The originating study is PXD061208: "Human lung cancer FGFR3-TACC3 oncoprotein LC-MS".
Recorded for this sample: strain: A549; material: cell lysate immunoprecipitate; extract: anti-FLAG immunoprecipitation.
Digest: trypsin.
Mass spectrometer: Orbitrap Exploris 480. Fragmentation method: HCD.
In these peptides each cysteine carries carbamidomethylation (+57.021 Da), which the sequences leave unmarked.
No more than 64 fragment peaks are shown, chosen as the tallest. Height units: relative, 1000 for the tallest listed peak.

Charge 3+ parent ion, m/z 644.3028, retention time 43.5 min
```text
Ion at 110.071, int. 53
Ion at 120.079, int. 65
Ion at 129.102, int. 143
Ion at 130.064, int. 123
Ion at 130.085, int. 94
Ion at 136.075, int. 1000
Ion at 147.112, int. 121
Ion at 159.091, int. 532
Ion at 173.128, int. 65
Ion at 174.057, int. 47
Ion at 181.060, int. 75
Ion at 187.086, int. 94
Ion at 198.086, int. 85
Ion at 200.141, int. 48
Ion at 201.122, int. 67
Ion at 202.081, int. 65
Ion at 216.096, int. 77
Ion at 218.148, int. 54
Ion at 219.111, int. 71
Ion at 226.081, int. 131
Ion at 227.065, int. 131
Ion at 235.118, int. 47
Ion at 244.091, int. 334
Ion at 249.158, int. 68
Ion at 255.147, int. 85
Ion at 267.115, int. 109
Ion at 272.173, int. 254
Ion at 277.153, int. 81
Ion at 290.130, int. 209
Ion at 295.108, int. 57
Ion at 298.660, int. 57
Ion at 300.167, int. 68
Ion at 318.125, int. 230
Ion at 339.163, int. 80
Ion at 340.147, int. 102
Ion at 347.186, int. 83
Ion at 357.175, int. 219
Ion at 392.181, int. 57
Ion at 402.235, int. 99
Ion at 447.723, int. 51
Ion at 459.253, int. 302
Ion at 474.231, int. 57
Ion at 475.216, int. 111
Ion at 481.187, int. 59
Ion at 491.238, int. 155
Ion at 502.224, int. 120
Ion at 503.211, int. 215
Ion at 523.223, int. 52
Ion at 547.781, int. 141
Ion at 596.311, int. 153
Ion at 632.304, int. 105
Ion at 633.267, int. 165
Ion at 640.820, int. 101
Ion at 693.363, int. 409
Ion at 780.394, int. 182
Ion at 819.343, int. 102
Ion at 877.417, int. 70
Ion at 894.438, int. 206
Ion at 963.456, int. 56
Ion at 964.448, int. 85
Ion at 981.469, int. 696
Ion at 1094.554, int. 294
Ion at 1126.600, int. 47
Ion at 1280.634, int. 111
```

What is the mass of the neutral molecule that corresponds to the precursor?
1929.887 Da, found by subtracting 1.00728 from the m/z and multiplying the difference by 3.

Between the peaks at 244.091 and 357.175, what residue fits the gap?
The residue mass of leucine or isoleucine (L/I) is 113.084, which matches the gap of 113.084.

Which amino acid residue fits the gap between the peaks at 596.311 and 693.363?
The spacing of 97.052 matches proline (P), whose residue mass is 97.053.

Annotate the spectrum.
136.075 (imm Y) | 981.469 (y10) | 159.091 (imm W) | 693.363 (y7) | 244.091 (b2) | 459.253 (y5) | 1094.554 (y11) | 272.173 (internal WL-CO) | 318.125 (internal MW) | 357.175 (b3) | 503.211 (b4-NH3) | 290.130 (internal MW-CO) | 894.438 (y9) | 780.394 (y8) | 633.267 (b5-H2O) | 491.238 (y10²⁺) | 596.311 (y6) | 129.102 (y1-H2O) | 547.781 (y11²⁺) | 227.065 (b2-NH3) | 226.081 (b2-H2O) | 147.112 (y1) | 502.224 (b4-H2O) | 1280.634 (y12) | 267.115 (internal YM-CO) | 632.304 (y12-NH3²⁺) | 819.343 (b6-H2O) | 340.147 (b3-NH3) | 640.820 (y12²⁺) | 402.235 (y4) | 130.085 (y1-NH3) | 964.448 (y10-NH3) | 347.186 (y7²⁺) | 277.153 (internal LY) | 339.163 (b3-H2O) | 216.096 (a2) | 877.417 (y9-NH3) | 300.167 (internal WL) | 249.158 (internal LY-CO) | 201.122 (y2-NH3) | 202.081 (internal SN) | 481.187 (internal YMW) | 295.108 (internal YM) | 298.660 (y6²⁺) | 392.181 (internal DLY) | 963.456 (y10-H2O) | 218.148 (y2) | 110.071 (imm H) | 523.223 (internal DLYM) | 447.723 (y9²⁺) | 235.118 (internal PH)

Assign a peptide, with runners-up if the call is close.
QDLYMWLSNSPHGPSAK [0.99]

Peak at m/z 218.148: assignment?
At m/z 218.148 the ion is y2, which denotes the last 2 residues (AK), charge 1+.

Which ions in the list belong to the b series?
b2 and b3.

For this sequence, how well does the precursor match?
Referenced to the computed m/z of 644.3087, the error is -9.2 ppm.